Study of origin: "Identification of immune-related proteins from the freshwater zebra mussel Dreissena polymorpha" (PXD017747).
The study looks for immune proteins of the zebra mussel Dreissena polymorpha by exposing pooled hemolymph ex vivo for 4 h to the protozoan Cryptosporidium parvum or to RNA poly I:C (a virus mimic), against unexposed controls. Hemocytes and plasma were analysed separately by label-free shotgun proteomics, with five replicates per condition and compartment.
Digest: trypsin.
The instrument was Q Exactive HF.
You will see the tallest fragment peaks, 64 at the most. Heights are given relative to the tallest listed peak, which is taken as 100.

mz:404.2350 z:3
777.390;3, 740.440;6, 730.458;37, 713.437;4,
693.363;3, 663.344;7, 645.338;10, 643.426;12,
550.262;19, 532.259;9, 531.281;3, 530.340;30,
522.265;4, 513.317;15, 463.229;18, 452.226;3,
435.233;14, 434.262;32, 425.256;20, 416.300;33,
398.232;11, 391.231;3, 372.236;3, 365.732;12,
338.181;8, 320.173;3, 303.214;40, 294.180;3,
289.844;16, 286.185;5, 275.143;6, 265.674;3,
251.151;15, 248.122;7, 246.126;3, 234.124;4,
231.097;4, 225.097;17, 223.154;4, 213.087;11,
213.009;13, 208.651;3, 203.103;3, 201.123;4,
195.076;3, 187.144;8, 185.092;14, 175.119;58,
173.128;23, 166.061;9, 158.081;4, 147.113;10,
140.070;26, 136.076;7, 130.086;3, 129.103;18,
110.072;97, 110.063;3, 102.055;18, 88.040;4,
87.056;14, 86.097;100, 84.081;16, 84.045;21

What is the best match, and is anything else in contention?
* ETLHSLNIKR	0.99

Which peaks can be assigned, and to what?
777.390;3 [b7-H2O], 740.440;6 [?], 730.458;37 [y6], 713.437;4 [y6-NH3],
693.363;3 [?], 663.344;7 [b6-H2O], 645.338;10 [?], 643.426;12 [y5],
550.262;19 [b5-H2O], 532.259;9 [?], 531.281;3 [?], 530.340;30 [y4],
522.265;4 [?], 513.317;15 [y4-NH3], 463.229;18 [b4-H2O], 452.226;3 [HSLN internal],
435.233;14 [?], 434.262;32 [y7++], 425.256;20 [y7-H2O++], 416.300;33 [y3],
398.232;11 [prec-H2O+++], 391.231;3 [?], 372.236;3 [?], 365.732;12 [y6++],
338.181;8 [LHS internal], 320.173;3 [LHS-H2O internal], 303.214;40 [y2], 294.180;3 [?],
289.844;16 [y7+++], 286.185;5 [y2-NH3], 275.143;6 [?], 265.674;3 [y4++],
251.151;15 [LH internal], 248.122;7 [?], 246.126;3 [?], 234.124;4 [?],
231.097;4 [b2], 225.097;17 [HS internal], 223.154;4 [LH-CO internal], 213.087;11 [b2-H2O],
213.009;13 [?], 208.651;3 [y3++], 203.103;3 [a2], 201.123;4 [SL internal],
195.076;3 [?], 187.144;8 [?], 185.092;14 [?], 175.119;58 [y1],
173.128;23 [SL-CO internal], 166.061;9 [?], 158.081;4 [?], 147.113;10 [?],
140.070;26 [?], 136.076;7 [?], 130.086;3 [?], 129.103;18 [?],
110.072;97 [imm. H], 110.063;3 [?], 102.055;18 [a1], 88.040;4 [?],
87.056;14 [imm. N], 86.097;100 [imm. L/I], 84.081;16 [imm. K-NH3], 84.045;21 [imm. E-H2O]